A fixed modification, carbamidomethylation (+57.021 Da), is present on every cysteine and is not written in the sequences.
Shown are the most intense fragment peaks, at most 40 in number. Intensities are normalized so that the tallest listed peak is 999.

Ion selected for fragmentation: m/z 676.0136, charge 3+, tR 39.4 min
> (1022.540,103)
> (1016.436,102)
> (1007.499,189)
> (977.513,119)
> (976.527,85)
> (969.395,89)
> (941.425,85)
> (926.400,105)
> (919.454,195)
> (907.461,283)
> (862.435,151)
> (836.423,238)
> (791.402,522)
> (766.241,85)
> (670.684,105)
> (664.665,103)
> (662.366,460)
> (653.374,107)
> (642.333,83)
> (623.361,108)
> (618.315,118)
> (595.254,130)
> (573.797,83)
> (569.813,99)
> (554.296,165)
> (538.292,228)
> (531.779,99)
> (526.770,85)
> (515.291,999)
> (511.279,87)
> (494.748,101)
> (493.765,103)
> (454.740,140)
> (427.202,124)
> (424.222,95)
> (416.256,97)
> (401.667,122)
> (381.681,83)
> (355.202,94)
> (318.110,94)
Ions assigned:
y10-H2O^2+: 494.748
y5: 515.291
b12^2+: 554.296
b13-H2O^2+: 573.797
b14^2+: 618.315
y6: 662.366
y7: 791.402
b9: 836.423
y8: 862.435
b10: 907.461
y9: 919.454
Candidate: AALASHVADALSGAEFPAATR
Assignment confidence: fairly high, 90%
Modified residues: none
Monoisotopic mass: 2025.0280 Da
Explained intensity: 51%
Bonds covered: 7 of 20
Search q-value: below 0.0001
Protein's organism: Caulobacter vibrioides

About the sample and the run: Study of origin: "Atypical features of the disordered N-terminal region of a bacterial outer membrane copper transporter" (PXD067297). Sample: Caulobacter vibrioides NA1000. Caulobacter vibrioides strains with mutated or truncated PcoB (outer membrane copper transporter) and PcoA were compared by proteomics of periplasmic/outer membrane fractions. The study asks how the PcoB N-terminal domain affects PcoA and PcoB abundance and stability. Sample conditions: strain: NA1000; medium: PYE. The protease used was trypsin. The peptides were measured on timsTOF Pro.